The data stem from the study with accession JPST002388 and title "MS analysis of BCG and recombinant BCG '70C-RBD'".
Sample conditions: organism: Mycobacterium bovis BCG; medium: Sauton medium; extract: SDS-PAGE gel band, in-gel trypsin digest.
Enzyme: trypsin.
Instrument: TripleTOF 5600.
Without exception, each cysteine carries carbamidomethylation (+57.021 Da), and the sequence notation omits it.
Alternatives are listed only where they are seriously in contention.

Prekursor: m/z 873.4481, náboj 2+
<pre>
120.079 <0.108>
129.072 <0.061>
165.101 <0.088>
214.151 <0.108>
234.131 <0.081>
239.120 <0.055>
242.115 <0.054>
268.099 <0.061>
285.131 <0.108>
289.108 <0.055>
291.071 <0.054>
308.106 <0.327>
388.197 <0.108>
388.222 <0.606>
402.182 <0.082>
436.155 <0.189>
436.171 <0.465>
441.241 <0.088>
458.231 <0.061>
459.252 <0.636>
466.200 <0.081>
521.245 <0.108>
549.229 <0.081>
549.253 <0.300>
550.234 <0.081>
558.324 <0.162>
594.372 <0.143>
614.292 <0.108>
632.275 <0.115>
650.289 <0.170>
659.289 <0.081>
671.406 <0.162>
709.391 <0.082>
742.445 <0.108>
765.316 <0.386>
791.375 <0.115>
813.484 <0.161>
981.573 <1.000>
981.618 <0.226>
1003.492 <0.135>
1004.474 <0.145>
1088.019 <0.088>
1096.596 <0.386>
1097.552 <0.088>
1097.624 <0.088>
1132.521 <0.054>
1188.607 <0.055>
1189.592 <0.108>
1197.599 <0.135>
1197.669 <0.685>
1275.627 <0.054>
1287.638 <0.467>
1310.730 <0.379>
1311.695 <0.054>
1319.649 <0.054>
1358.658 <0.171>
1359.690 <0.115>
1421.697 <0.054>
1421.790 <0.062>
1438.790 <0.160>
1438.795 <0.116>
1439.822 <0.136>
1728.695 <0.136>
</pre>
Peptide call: FCQITDPAAALVAPGSK, 99%
Calculated monoisotopic mass: 1744.8818 Da | Precursor error: -0.1 ppm | Explained intensity: 58% | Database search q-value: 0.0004 | Measured neutral mass: 1744.882 Da | Stretches of unproven order: F1-C2, P7-A8, P14-K17
Peaks accounted for: 120.079 -> imm. F, 242.115 -> PGS internal, 308.106 -> b2, 388.222 -> y4, 402.182 -> CQI internal, 436.171 -> b3, 441.241 -> y5-H2O, 459.252 -> y5, 549.253 -> b4, 558.324 -> y6, 650.289 -> b5, 671.406 -> y7, 742.445 -> y8, 765.316 -> b6, 813.484 -> y9, 981.573 -> y11, 1096.596 -> y12, 1287.638 -> b12, 1310.730 -> y14, 1358.658 -> b13, 1438.790 -> y15